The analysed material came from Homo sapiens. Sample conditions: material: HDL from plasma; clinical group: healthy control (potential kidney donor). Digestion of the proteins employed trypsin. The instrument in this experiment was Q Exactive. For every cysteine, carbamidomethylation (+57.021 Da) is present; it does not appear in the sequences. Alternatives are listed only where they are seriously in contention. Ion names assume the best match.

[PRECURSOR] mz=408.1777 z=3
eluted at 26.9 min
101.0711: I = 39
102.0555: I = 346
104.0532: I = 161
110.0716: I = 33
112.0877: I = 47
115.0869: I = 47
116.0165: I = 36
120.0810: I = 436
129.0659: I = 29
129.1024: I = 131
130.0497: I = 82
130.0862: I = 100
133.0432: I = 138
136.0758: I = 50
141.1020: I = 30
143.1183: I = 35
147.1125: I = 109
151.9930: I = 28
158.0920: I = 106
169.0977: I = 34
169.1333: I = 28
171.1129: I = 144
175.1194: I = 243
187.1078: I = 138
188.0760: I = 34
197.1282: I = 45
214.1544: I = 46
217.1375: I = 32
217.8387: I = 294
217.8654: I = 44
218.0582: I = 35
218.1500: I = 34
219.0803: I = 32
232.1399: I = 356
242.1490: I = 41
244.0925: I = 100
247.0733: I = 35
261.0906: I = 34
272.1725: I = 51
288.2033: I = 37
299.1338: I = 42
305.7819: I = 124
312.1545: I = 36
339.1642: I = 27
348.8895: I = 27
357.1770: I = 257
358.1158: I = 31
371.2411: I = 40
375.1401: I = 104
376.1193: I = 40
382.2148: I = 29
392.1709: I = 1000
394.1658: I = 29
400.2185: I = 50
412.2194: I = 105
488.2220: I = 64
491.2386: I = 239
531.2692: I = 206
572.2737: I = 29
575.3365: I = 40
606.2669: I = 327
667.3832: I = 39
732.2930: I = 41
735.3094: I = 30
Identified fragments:
y1 175.1194
y2 232.1399
y3 392.1709
y4 491.2386
y5 606.2669
y6 735.3094
b2 171.1129
b3 242.1490
b4 357.1770
b5 488.2220
b7 732.2930
y1-NH3 158.0920
y3-NH3 375.1401
y3-NH3++ 188.0760
b4-H2O 339.1642
a2 143.1183
a3 214.1544
internal GA-CO 101.0711
internal GA 129.0659
internal CG 218.0582
internal DM-CO 219.0803
internal GAD 244.0925
internal DM 247.0733
internal ME 261.0906
internal DME 376.1193
imm. E 102.0555
imm. M 104.0532
imm. R-NH3 112.0877
imm. C(cam) 133.0432
Hits: {"LGADMEDVCGR": "confident, 99%"}
Molecular formula: C47H79N15O19S2
Calculated mass: 1221.5118 Da
Error: -0.4 ppm
Explained intensity: 61%
Source protein: Apolipoprotein E (APOE, P02649)
Residues: 122-132